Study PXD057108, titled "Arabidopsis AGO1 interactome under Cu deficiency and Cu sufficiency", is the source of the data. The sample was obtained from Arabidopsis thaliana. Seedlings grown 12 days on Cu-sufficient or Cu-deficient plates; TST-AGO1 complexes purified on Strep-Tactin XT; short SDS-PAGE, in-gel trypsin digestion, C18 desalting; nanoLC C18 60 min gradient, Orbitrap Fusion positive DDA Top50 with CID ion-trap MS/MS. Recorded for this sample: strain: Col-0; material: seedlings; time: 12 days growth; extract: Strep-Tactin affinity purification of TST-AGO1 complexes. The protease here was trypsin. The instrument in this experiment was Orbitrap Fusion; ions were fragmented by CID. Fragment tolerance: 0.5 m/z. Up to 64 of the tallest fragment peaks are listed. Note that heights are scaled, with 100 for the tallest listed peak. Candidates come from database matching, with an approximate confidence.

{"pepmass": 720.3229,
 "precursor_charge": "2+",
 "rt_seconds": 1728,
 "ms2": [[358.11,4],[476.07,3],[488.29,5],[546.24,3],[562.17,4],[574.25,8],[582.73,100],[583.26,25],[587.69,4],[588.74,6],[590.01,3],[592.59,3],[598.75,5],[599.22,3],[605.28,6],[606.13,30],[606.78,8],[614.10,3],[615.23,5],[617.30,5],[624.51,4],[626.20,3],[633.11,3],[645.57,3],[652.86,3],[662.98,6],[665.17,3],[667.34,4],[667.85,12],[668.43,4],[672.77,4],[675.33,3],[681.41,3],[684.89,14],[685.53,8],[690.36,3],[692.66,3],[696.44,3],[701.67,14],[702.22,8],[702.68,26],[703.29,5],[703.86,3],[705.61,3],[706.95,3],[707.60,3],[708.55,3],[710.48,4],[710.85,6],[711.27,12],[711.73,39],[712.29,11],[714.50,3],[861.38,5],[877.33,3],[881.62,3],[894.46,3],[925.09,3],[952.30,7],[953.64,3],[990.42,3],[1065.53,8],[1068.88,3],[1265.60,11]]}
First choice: C(+57.02)DNRYNEIAER
Est. probability: 0.99
Formula: C57H90N20O22S | Monoisotopic mass: 1438.6259 Da | Mass error: +3.7 ppm | Intensity explained: 35% | Bond coverage: 6 of 10 | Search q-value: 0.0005 | Stretches of unproven order: C1-D2, N3-R4, Y5-N6, A9-E10
Fragment assignments: 488.29 (y4+); 617.30 (y5+); 894.46 (y7+); 582.73 (y9++); 546.24 (b4+); 952.30 (b7+); 1065.53 (b8+); 1265.60 (b10+); 711.73 (precursor-H2O++)